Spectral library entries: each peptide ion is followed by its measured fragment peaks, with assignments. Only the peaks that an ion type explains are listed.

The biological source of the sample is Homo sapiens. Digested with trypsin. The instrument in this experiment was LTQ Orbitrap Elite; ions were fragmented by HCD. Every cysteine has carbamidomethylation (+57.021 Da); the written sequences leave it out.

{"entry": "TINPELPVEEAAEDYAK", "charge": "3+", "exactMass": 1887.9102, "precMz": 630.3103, "peak_list": [[130.087,252,"y(1)-NH3"],[136.076,804,"imm(Y)"],[147.113,242,"y(1)"],[187.145,999,"a(2)"],[212.103,332,"int. NP"],[215.140,389,"b(2)"],[218.151,297,"y(2)"],[227.102,308,"int. PE"],[329.180,230,"b(3)"],[341.145,260,"int. NPE"],[625.287,252,"y(5)"],[668.360,330,"b(6)"],[696.319,491,"y(6)"],[767.357,394,"y(7)"],[896.408,262,"y(8)"],[1025.442,264,"y(9)"]]}
Certainty: 99%

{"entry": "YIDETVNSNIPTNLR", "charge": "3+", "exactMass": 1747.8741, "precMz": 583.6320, "peak_list": [[136.076,175,"imm(Y)"],[175.118,41,"y(1)"],[202.081,50,"int. NS"],[245.076,34,"int. DE"],[249.159,171,"a(2)"],[277.153,42,"b(2)"],[300.676,143,"y(5) 2+"],[313.151,24,"int. PTN"],[328.113,77,"int. DET-H2O"],[346.124,48,"int. DET"],[392.180,32,"b(3)"],[402.247,26,"y(3)"],[503.293,92,"y(4)"],[521.217,32,"b(4)"],[600.345,999,"y(5)"],[604.254,43,"b(5)-H2O"],[622.266,31,"b(5)"],[703.334,28,"b(6)-H2O"],[713.427,41,"y(6)"],[827.474,26,"y(7)"],[914.508,22,"y(8)"],[922.402,17,"b(8)"],[1011.526,24,"y(9)-NH3"],[1028.546,30,"y(9)"]]}
Certainty: 99%